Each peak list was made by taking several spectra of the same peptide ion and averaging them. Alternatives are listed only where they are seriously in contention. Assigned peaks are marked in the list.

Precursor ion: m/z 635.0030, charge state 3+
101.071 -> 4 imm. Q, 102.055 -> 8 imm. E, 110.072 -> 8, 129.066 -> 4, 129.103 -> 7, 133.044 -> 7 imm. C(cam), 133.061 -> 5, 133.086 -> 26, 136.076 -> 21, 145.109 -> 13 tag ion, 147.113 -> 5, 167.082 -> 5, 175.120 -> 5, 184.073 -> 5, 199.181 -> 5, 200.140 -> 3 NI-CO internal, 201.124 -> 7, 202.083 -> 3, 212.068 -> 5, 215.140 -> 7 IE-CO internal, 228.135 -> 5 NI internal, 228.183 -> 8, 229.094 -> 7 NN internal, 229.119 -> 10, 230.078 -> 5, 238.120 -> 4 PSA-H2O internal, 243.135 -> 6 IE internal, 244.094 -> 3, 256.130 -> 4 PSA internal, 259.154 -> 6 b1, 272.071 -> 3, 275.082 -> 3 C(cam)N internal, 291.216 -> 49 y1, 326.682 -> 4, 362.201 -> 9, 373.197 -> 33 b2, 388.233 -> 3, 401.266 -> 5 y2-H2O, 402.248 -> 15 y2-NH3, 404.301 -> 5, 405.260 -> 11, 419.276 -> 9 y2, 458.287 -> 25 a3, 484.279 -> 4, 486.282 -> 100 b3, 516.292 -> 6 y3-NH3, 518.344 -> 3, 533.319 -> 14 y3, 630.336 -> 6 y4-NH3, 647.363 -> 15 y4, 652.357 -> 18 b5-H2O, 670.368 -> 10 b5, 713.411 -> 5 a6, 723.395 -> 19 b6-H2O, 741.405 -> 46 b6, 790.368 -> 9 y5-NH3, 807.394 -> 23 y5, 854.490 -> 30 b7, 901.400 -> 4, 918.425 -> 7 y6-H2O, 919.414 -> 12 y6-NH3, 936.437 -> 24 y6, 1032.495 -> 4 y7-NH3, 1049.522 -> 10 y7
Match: (itraq4)-NNIPSAIIEC(cam)NNQK(itraq4)
Reliability: 99%
PTMs: an iTRAQ 4-plex tag on the N-terminus, carbamidomethylation on C10 and an iTRAQ 4-plex tag on K14
Theoretical neutral mass: 1901.9873 Da
Intensity explained: 75%
Bond coverage: 12 of 13

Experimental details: The biological source of the sample is Plasmodium falciparum. Fragmentation | HCD.